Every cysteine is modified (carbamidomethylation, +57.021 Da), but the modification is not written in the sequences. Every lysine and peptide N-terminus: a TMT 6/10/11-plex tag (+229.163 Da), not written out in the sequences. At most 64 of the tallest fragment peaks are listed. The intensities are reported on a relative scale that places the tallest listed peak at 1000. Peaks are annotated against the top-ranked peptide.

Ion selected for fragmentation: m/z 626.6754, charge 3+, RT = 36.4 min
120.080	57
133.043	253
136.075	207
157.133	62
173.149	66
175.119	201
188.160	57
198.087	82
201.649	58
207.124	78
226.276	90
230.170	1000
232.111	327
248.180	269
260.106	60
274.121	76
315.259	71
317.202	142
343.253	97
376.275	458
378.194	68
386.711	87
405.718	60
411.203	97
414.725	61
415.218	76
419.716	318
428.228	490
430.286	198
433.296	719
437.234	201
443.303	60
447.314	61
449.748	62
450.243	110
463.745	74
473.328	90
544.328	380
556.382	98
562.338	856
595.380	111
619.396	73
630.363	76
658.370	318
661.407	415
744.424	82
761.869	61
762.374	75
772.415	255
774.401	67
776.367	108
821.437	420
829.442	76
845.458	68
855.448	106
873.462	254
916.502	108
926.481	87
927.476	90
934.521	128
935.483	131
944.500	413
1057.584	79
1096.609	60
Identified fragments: cleaved tag (230.170) | y(3) (562.338) | y(2) (433.296) | y(1) (376.275) | y(5) (821.437) | y(4) (661.407) | b(7) (944.500) | b(3) (544.328) | internal CV-CO (232.111) | b(4) (658.370) | b(5) (772.415) | b(6) (873.462) | Imm-C(cam) (133.043) | b(2) (430.286) | b(1) (317.202) | y(6) (934.521) | a(7) (916.502) | b(6)-H2O (855.448) | b(7)-NH3 (927.476) | b(7)-H2O (926.481) | a(5) (744.424) | b(8) (1057.584) | internal IC (274.121) | internal CV (260.106)
Candidate sequences:
#1 SINNNTAICVEGK: 99%
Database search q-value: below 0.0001
Source protein: Mis18-binding protein 1 (MIS18BP1, Q6P0N0)
Position in protein: 392-404
Species: Homo sapiens
Residues the ladder does not order: none

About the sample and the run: The analysed material came from Homo sapiens. Recorded for this sample: strain: SaOS-2; material: osteosarcoma cells; tmt mix: MST4 overexpression and empty vector control, three replicates each. Protease: trypsin. MS instrument: Orbitrap Fusion | fragmentation: HCD.